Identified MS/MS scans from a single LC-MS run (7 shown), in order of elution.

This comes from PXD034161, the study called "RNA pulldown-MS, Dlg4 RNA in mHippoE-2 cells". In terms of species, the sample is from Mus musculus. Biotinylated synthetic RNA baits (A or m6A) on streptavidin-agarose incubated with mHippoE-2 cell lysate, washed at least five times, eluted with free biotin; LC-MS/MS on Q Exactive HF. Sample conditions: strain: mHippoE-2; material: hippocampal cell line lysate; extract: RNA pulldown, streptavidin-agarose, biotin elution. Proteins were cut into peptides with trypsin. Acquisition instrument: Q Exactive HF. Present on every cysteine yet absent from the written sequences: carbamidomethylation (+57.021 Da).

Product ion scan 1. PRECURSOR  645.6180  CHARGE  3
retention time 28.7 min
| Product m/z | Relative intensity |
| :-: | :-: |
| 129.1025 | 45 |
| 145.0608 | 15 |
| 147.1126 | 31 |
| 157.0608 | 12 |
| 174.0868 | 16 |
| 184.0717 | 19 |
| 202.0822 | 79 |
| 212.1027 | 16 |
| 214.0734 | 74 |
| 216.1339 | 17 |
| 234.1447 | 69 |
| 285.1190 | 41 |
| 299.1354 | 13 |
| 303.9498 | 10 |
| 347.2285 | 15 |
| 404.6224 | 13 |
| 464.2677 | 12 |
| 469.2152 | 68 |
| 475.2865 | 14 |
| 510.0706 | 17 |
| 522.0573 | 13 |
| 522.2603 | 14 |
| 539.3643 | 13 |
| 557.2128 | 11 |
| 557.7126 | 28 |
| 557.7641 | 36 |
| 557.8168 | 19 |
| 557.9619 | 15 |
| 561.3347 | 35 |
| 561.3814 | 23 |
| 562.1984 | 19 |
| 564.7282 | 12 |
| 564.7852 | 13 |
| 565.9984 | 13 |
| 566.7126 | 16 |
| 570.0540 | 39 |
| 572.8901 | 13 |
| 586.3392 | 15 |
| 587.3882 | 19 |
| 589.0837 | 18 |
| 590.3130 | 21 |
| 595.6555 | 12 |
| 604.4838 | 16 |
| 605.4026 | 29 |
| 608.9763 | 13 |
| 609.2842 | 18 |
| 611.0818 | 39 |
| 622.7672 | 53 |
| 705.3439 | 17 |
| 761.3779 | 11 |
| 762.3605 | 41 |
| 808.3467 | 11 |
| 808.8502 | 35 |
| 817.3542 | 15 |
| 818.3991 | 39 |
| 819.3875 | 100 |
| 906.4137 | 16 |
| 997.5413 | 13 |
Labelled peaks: y_1 147.1126, y_2 234.1447, y_3 347.2285, y_4 475.2865, y_5 590.3130, y_7 761.3779, y_8 818.3991, b_2 202.0822, y_1-H2O 129.1025, y_2-H2O 216.1339, y_19-NH3++ 808.3467, b_2-H2O 184.0717, b_3-H2O 285.1190, a_2 174.0868, internal PNS 299.1354
Ranking: {"NSTPNSSGGGGGGSGGNDQLSK": "very likely"}
PTMs: none; Explained intensity: 30%; Order not fixed by the main ion series: N1-S2, T3-S14, G16-N17

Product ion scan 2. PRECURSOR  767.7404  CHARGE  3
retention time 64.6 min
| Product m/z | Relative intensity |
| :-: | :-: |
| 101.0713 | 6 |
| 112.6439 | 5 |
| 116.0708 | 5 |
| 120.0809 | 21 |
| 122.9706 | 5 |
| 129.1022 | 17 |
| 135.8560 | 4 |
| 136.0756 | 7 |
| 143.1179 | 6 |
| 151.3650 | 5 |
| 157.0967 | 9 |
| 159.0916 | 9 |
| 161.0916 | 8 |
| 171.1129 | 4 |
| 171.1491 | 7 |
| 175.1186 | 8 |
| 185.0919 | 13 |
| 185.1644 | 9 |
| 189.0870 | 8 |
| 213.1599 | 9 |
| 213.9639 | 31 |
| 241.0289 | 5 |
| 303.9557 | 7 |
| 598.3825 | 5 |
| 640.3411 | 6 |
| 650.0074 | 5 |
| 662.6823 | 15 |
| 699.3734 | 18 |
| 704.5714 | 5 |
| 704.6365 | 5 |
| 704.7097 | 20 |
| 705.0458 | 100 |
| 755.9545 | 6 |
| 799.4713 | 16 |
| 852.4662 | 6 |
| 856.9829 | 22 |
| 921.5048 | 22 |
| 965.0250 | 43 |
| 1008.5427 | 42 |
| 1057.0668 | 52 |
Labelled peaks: y_11++ 598.3825, y_14++ 755.9545, y_15++ 799.4713, y_16++ 856.9829, y_17++ 921.5048, y_18++ 965.0250, y_19++ 1008.5427, y_20++ 1057.0668, y_20+++ 705.0458, b_2 189.0870, y_1-H2O 129.1022, a_2 161.0916
Ranking: {"STPSSEDSSEVAALSALRPLRK": "very likely"}
PTMs: none; Explained intensity: 57%; Order not fixed by the main ion series: S1-T2, S9-V11, A12-K22

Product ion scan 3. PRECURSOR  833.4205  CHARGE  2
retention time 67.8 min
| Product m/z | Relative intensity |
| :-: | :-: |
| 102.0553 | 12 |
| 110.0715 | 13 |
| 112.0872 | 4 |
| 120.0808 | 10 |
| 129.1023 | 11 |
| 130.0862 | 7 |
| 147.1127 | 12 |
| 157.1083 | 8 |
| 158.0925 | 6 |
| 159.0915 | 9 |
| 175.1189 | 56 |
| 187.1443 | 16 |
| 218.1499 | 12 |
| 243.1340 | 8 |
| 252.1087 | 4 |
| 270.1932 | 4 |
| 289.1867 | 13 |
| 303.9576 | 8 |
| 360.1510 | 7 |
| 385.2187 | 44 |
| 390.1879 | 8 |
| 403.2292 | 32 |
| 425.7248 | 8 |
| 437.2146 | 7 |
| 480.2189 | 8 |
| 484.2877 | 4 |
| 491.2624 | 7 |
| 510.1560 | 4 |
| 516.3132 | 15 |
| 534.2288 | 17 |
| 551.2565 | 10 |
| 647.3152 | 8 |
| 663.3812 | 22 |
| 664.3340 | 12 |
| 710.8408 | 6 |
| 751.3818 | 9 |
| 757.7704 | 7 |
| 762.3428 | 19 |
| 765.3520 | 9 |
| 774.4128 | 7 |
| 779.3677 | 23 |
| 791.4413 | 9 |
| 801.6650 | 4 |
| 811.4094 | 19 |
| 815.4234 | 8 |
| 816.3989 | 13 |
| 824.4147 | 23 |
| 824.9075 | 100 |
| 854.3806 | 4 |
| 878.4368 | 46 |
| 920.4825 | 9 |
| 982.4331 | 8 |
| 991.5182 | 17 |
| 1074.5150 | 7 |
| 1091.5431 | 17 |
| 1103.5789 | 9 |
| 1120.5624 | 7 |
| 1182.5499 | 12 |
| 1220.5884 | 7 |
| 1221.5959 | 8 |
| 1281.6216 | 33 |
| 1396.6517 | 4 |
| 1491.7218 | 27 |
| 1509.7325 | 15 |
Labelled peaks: y_1 175.1189, y_7 854.3806, y_8 982.4331, y_10 1182.5499, y_11 1281.6216, y_12 1396.6517, y_13 1509.7325, b_2 270.1932, b_3 385.2187, b_4 484.2877, b_10 1103.5789, b_13 1491.7218, y_1-H2O 157.1083, y_1-NH3 158.0925, y_3-NH3 360.1510, prec-H2O++ 824.4147, prec-NH3++ 824.9075, immonium R-NH3 112.0872, immonium F 120.0808, immonium W 159.0915
Ranking: {"RLDVTVQSFGWSDR": "near certain"}
PTMs: none; Explained intensity: 42%; Order not fixed by the main ion series: T5-V6, S8-G10, W11-D13

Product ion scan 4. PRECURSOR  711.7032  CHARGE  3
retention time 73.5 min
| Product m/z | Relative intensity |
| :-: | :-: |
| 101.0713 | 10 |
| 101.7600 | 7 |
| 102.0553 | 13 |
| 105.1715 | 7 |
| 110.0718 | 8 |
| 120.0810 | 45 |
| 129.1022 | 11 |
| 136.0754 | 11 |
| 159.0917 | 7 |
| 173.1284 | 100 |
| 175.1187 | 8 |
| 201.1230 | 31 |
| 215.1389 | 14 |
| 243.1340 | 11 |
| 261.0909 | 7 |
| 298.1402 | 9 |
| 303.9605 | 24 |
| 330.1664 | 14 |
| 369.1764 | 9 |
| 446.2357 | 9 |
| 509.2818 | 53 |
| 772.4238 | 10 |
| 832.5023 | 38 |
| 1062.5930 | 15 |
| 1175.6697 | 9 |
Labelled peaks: y_4 509.2818, y_7 832.5023, y_9 1062.5930, y_10 1175.6697, y_14++ 772.4238, b_2 201.1230, b_3 330.1664, y_1-H2O 129.1022, a_2 173.1284, internal IE-CO 215.1389, internal IE 243.1340, internal EM 261.0909, internal EPA 298.1402, internal PAEA 369.1764, immonium Q 101.0713, immonium E 102.0553, immonium H 110.0718
Ranking: {"TVEMEPAEAIETPLLPHQK": "very likely"}
PTMs: none; Explained intensity: 75%; Order not fixed by the main ion series: T1-V2, M4-E5, P6-A9, E11-T12, P13-L15, P16-K19

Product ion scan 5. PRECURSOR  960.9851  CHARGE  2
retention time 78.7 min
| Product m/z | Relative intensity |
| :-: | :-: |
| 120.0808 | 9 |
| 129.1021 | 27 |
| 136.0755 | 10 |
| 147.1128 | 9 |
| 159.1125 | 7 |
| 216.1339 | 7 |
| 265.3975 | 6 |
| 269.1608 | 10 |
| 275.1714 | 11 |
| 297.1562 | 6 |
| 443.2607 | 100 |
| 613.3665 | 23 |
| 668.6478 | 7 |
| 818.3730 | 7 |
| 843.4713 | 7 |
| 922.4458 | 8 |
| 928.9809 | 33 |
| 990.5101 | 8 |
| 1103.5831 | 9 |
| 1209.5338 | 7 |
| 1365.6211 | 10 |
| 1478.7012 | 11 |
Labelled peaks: y_1 147.1128, y_3 275.1714, y_5 443.2607, y_7 613.3665, y_9 843.4713, y_10 990.5101, b_2 216.1339, b_7 818.3730, b_10 1209.5338, b_12 1365.6211, b_13 1478.7012, y_1-H2O 129.1021, b_3-H2O 269.1608, prec-CH4SO++ 928.9809, internal PAAG 297.1562
Ranking: {"SKAECEILM[+15.9949]MVGLPAAGK": "very likely", "SKAECEILMM[+15.9949]VGLPAAGK": "long shot"}
PTMs: oxidation on M9; Explained intensity: 83%; Order not fixed by the main ion series: S1-K2, A3-I7, P14-A15, A16-G17

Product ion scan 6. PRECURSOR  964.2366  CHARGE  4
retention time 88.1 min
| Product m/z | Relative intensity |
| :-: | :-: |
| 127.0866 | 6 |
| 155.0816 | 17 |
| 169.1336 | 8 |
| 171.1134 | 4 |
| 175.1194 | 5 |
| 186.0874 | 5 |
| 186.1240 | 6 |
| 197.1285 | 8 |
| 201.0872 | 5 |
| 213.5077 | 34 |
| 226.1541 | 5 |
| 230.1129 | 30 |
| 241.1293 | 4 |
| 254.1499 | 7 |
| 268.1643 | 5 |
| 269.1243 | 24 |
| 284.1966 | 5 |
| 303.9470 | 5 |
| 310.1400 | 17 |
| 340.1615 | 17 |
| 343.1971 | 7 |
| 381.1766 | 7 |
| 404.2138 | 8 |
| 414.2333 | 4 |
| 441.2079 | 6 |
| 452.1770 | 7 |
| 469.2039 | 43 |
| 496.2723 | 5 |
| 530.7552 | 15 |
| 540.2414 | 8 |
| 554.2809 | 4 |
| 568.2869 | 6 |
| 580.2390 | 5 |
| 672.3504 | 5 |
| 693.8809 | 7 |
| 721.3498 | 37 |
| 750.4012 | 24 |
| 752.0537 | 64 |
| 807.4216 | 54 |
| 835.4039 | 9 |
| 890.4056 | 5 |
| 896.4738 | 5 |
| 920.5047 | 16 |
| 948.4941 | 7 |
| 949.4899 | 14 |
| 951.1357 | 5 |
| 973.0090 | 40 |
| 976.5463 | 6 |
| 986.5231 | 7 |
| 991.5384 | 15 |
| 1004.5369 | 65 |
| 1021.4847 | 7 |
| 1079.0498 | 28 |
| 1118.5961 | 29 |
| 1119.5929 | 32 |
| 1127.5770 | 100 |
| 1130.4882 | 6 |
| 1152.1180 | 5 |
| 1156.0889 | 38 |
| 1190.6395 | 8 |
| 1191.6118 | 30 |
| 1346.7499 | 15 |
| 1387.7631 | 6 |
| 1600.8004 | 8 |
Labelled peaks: y_1 175.1194, y_4 554.2809, y_6 750.4012, y_7 807.4216, y_7++ 404.2138, y_8 920.5047, y_9 991.5384, y_9++ 496.2723, y_12 1346.7499, y_18++ 973.0090, y_20++ 1079.0498, y_21++ 1127.5770, y_21+++ 752.0537, y_22++ 1156.0889, y_23++ 1191.6118, b_2 171.1134, b_3 284.1966, b_11 1004.5369, b_18 1600.8004, b_11-H2O 986.5231, a_11 976.5463, internal PG-CO 127.0866, internal PG 155.0816, internal PV-CO 169.1336, internal NA 186.0874, internal PV 197.1285, internal AE 201.0872, internal VPG 254.1499, internal GLP 268.1643, internal PGN 269.1243, internal PPD 310.1400, internal PGNA 340.1615, internal PPGE 381.1766, internal PGNAE 469.2039, internal PGNAEA 540.2414
Ranking: {"LGLPPGEGSPVPGNAEAGPPDPDESAVLLEAIGPVHQNR": "very likely"}
PTMs: none; Explained intensity: 69%; Order not fixed by the main ion series: L1-G2, P4-V11, P12-E16, P20-D21, P22-V27, L28-E30, P34-V35, H36-N38
Likely interfering peptide: TQLASWSDPTEETGPVAGILDTETLEK, 3+, precursor 963.47. Ions: b_2 230.1129, b_3 343.1971, b_4 414.2333, y_7 835.4039, y_8 948.4941, y_10 1118.5961

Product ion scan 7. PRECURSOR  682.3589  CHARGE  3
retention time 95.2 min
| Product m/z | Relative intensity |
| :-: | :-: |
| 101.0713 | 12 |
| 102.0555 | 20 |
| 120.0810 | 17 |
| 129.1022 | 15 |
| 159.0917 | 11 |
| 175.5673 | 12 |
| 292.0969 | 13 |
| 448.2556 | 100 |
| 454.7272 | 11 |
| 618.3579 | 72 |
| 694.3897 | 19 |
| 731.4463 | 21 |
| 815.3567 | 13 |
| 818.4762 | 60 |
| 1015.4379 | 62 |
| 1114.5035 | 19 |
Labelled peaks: y_4 448.2556, y_6 618.3579, y_7 731.4463, y_8 818.4762, b_7 815.3567, b_9 1015.4379, b_10 1114.5035, y_1-H2O 129.1022, immonium E 102.0555, immonium F 120.0810
Ranking: {"IPCDVTEAEVISLGLPFGK": "very likely"}
PTMs: only the fixed ones; Explained intensity: 84%; Order not fixed by the main ion series: I1-E7, A8-E9, G14-L15, P16-K19